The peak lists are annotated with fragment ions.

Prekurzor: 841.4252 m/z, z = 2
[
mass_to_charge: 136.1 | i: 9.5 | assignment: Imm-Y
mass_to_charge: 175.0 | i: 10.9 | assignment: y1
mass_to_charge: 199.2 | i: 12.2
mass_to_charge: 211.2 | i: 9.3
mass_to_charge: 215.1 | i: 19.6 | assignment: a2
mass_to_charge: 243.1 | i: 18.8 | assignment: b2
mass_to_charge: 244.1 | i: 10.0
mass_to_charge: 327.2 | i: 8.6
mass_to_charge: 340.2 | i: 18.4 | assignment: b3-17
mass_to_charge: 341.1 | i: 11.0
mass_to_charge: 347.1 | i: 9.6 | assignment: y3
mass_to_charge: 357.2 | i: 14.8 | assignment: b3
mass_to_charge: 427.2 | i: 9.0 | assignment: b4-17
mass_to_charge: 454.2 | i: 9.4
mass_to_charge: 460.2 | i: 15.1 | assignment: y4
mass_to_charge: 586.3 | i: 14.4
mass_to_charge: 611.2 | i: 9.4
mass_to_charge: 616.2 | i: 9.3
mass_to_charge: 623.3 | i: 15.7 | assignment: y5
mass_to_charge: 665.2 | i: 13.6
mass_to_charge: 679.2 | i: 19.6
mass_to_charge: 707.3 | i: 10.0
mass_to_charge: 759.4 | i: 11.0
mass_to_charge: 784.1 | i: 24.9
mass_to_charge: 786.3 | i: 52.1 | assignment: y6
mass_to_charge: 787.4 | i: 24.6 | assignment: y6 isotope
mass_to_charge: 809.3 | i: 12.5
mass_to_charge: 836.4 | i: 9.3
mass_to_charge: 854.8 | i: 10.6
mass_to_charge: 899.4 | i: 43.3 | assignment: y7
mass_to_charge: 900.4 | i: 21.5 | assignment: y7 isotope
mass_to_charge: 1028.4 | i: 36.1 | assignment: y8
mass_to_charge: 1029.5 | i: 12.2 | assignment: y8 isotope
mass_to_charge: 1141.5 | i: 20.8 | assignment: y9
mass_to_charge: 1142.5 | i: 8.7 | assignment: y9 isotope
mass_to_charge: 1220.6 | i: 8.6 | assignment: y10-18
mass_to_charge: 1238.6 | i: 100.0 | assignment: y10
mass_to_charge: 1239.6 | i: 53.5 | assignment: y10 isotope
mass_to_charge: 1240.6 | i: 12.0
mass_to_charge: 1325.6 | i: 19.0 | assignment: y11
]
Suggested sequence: LENSPLEIYYLGDR, 99%
Theoretical neutral mass: 1680.8359 Da; Mass error: -0.0 ppm; Share of listed intensity explained: 71%; Cleavages seen: 11 of 13; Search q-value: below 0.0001; Source protein: Peptide deformylase (def, Q117U9); Neutral mass: 1680.836 Da; Order not shown by the fragments: L1-E2, G12-D13

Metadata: The sample was obtained from Trichodesmium erythraeum IMS101. The sample: strain: IMS101. The protease here was trypsin. The measurements were made on Orbitrap Fusion. Fragment m/z values are accurate only to about 0.5.